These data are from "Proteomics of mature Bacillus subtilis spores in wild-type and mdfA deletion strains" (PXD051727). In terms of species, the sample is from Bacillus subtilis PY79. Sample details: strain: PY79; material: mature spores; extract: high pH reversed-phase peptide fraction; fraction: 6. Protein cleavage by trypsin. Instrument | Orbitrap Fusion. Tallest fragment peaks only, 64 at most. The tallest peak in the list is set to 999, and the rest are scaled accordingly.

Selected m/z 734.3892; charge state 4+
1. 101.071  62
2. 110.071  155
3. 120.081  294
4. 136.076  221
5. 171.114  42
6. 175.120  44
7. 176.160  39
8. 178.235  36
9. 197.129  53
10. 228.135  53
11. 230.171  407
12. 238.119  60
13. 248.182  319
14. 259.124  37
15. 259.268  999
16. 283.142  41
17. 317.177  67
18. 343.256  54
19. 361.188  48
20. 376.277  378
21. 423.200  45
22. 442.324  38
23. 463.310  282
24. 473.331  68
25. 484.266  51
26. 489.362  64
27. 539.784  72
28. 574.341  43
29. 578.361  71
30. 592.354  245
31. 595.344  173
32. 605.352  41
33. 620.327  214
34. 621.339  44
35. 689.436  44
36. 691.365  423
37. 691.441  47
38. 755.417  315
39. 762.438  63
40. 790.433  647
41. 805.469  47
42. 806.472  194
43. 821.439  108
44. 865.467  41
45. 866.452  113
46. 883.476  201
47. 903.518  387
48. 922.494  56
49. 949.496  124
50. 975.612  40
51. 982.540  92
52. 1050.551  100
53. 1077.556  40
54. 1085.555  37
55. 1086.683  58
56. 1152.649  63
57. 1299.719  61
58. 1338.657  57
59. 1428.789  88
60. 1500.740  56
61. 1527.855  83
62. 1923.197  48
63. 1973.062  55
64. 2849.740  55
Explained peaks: 376.28 (y1); 463.31 (y2); 592.35 (y3); 755.42 (y4); 883.48 (y5); 982.54 (y6); 1152.65 (y8); 1299.72 (y9); 620.33 (b4); 691.37 (b5); 790.43 (b6); 903.52 (b7); 1050.55 (b8); 1338.66 (b12); 574.34 (y3-H2O); 865.47 (y5-H2O); 866.45 (y5-NH3); 762.44 (a6); 171.11 (int. AV); 228.14 (int. VQ); 101.07 (imm. Q); 120.08 (imm. F); 136.08 (imm. Y); 230.17 (intact tag)
Peptide: [TMT6plex]-FGADAVLM[Oxidation]SGSGPTVFGLVQYESK[TMT6plex] (high, 99%)
Molecular formula: C127[13C]8H210N28[15N]2O40S | Theoretical neutral mass: 2933.5250 Da | Precursor error: +0.9 ppm | Backbone bonds with an ion: 14 of 23 | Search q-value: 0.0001 | Protein match: 4-diphosphocytidyl-2-C-methyl-D-erythritol kinase (ispE, P37550) | Taxon: Bacillus subtilis | Order not shown by the fragments: F1-D4, S9-G12, P13-V15, G17-L18